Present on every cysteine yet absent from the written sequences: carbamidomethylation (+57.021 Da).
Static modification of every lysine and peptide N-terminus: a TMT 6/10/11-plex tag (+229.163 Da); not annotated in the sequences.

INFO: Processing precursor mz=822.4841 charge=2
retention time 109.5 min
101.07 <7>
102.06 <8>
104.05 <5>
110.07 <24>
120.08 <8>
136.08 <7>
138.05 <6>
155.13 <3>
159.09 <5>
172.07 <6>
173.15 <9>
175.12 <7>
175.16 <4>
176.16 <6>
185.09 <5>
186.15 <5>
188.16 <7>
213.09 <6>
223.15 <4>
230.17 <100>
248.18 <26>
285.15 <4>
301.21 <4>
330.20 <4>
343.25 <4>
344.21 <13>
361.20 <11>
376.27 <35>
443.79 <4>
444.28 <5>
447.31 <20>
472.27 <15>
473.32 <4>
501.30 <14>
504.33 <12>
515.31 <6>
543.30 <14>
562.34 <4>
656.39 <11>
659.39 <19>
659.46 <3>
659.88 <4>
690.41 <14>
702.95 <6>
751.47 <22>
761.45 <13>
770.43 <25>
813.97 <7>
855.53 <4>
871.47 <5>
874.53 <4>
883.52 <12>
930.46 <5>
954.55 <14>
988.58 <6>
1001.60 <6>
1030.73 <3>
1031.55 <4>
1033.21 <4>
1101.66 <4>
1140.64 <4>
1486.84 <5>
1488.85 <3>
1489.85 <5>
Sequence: NQALNIAWQK [high, 99%]
Precursor error: -1.5 ppm
Explained intensity: 51%
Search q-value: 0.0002
From protein: Structural maintenance of chromosomes protein 2 (Smc2, Q8CG48)
Species: Mus musculus
Ion assignments:
101.07 <7> Imm-Q
102.06 <8> unassigned
104.05 <5> unassigned
110.07 <24> unassigned
120.08 <8> unassigned
136.08 <7> unassigned
138.05 <6> unassigned
155.13 <3> unassigned
159.09 <5> Imm-W
172.07 <6> unassigned
173.15 <9> unassigned
175.12 <7> unassigned
175.16 <4> unassigned
176.16 <6> unassigned
185.09 <5> unassigned
186.15 <5> unassigned
188.16 <7> unassigned
213.09 <6> unassigned
223.15 <4> unassigned
230.17 <100> tag ion
248.18 <26> unassigned
285.15 <4> unassigned
301.21 <4> unassigned
330.20 <4> unassigned
343.25 <4> unassigned
344.21 <13> b1
361.20 <11> unassigned
376.27 <35> y1
443.79 <4> unassigned
444.28 <5> a2
447.31 <20> unassigned
472.27 <15> b2
473.32 <4> unassigned
501.30 <14> unassigned
504.33 <12> y2
515.31 <6> a3
543.30 <14> b3
562.34 <4> unassigned
656.39 <11> b4
659.39 <19> unassigned
659.46 <3> unassigned
659.88 <4> unassigned
690.41 <14> y3
702.95 <6> unassigned
751.47 <22> unassigned
761.45 <13> y4
770.43 <25> b5
813.97 <7> precursor-NH3²⁺
855.53 <4> a6
871.47 <5> unassigned
874.53 <4> y5
883.52 <12> b6
930.46 <5> unassigned
954.55 <14> b7
988.58 <6> y6
1001.60 <6> unassigned
1030.73 <3> unassigned
1031.55 <4> unassigned
1033.21 <4> unassigned
1101.66 <4> y7
1140.64 <4> b8
1486.84 <5> unassigned
1488.85 <3> unassigned
1489.85 <5> unassigned

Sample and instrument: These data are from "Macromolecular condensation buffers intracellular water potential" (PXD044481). Sample species: Mus musculus. Conditions of this sample: material: primary lung fibroblasts; tmt channels: control, hypoosmotic, hyperosmotic, low temperature, high temperature (duplicates) mixed in one run. Proteins were cut into peptides with trypsin. Fragment spectra were generated by HCD and measured on Q Exactive.